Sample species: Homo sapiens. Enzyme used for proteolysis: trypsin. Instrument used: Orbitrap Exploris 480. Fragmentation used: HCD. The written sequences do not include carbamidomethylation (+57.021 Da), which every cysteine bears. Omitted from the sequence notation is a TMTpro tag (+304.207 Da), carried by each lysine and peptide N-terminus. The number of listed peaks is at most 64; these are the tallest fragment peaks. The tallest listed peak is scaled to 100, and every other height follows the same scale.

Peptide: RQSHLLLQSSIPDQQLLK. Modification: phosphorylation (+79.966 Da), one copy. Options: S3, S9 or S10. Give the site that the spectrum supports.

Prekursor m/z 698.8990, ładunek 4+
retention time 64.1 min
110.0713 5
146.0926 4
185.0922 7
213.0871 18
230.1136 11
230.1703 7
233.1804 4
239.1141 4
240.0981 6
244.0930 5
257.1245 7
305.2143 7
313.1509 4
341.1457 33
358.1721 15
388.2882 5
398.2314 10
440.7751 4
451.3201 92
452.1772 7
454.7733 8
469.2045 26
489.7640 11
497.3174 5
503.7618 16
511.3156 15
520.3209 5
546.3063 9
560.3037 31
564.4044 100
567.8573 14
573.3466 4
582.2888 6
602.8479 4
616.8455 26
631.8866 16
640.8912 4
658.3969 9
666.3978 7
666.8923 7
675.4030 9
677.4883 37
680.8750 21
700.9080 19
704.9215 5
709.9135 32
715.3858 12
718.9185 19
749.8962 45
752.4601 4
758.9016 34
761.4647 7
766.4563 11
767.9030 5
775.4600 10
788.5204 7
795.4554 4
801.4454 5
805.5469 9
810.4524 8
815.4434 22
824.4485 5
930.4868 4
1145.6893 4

Localized to S3: RQS(ph)HLLLQSSIPDQQLLK. ion(s): b6 2+ at 560.3037, b7 2+ at 616.8455 and b8 2+ at 680.8750 | fits: S3 | does not fit: S9. The fragment evidence, b6 2+ at 560.3037, b7 2+ at 616.8455 and b8 2+ at 680.8750, agrees with S3 but not with S10.

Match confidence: confident
Assignments: 451.3201 [y1]; 564.4044 [y2]; 677.4883 [y3]; 805.5469 [y4]; 1145.6893 [y7]; 573.3466 [y7 2+]; 503.7618 [b5 2+]; 560.3037 [b6 2+]; 616.8455 [b7 2+]; 680.8750 [b8 2+]; 767.9030 [b10 2+]; 824.4485 [b11 2+]; 930.4868 [b13 2+]; 788.5204 [y4-NH3]; 658.3969 [b3-H3PO4]; 795.4554 [b4-H3PO4]; 398.2314 [b4-H3PO4 2+]; 454.7733 [b5-H3PO4 2+]; 511.3156 [b6-H3PO4 2+]; 567.8573 [b7-H3PO4 2+]; 631.8866 [b8-H3PO4 2+]; 675.4030 [b9-H3PO4 2+]; 715.3858 [b9-H2O 2+]; 718.9185 [b10-H3PO4 2+]; 758.9016 [b10-H2O 2+]; 775.4600 [b11-H3PO4 2+]; 815.4434 [b11-H2O 2+]; 185.0922 [int PD-CO]; 213.0871 [int PD]; 244.0930 [int DQ]; 257.1245 [int QQ]; 341.1457 [int PDQ]; 469.2045 [int PDQQ]; 582.2888 [int PDQQL]; 110.0713 [imm(H)]; 305.2143 [intact tag]